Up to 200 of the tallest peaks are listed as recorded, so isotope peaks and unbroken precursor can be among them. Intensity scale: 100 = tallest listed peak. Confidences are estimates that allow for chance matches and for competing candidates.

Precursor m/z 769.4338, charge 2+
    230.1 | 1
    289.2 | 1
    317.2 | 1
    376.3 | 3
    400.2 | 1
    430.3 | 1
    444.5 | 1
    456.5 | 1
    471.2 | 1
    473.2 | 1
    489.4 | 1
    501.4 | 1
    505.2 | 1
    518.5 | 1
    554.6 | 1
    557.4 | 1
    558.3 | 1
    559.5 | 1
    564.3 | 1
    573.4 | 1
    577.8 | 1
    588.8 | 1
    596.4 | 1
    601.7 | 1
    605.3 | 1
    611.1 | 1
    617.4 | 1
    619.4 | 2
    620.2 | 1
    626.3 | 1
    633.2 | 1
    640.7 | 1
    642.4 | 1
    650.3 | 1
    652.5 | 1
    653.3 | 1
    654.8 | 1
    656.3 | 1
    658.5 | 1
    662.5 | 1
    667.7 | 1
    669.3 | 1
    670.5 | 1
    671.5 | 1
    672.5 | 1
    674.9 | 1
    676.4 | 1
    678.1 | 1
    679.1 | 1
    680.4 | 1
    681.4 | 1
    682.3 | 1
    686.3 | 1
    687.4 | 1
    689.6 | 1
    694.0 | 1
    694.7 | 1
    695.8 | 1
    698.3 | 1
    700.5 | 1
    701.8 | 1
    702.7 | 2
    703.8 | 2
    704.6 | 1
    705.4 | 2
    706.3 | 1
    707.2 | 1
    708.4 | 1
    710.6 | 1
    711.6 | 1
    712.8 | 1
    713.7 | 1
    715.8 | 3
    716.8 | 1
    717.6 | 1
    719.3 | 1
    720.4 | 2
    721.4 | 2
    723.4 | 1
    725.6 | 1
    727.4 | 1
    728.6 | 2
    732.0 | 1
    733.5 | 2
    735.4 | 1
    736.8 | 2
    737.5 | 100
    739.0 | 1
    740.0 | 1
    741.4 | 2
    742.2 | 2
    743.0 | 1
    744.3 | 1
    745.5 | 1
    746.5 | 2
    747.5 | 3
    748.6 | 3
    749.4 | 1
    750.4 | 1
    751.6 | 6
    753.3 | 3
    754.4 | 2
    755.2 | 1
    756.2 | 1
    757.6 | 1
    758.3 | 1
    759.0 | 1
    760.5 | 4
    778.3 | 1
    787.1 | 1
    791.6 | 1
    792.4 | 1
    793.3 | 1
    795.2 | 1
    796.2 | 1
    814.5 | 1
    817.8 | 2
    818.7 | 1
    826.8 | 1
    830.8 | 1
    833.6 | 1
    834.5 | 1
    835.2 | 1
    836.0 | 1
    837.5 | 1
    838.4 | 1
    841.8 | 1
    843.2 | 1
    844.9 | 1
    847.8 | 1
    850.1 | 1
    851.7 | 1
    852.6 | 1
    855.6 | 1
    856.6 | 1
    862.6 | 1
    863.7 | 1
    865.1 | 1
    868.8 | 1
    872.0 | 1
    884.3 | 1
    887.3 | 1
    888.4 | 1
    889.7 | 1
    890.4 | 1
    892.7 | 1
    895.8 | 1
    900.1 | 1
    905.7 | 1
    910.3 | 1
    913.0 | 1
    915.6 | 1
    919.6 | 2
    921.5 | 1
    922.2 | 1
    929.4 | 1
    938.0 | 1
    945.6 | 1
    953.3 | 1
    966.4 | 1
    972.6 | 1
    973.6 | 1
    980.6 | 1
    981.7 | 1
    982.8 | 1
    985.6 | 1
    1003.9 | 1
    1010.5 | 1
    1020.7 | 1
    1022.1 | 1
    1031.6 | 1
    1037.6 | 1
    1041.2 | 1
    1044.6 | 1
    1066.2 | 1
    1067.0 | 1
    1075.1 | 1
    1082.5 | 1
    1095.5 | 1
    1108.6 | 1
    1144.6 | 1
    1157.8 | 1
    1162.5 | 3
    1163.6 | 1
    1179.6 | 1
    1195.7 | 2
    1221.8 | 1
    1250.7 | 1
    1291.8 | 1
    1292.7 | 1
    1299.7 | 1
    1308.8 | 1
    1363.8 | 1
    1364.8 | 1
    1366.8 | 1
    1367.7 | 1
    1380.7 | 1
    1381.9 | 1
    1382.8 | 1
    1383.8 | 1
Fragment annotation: 919.6 (b(7)) | 760.5 (p-H2O++)
Leading candidate: (tmt)-SLAGM(ox)LTPYIAR (0.90)
Modified residues: a TMT 6/10/11-plex tag on the N-terminus and oxidation on M5
Theoretical neutral mass: 1536.8537 Da
Precursor error: -0.4 ppm
Matched intensity: 2%
Backbone bonds with an ion: 1 of 11
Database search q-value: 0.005
Organism: Mus musculus
Precursor neutral mass: 1536.853 Da
Stretches of unproven order: S1-T7, P8-R12

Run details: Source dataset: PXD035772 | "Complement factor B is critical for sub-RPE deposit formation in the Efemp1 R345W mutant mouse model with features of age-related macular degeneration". This one is from Mus musculus. Proteolytic enzyme: trypsin. Tandem mass spectra were obtained on Orbitrap Fusion Lumos by means of CID fragmentation. Fragments were measured at unit resolution, so match them within 0.5 m/z.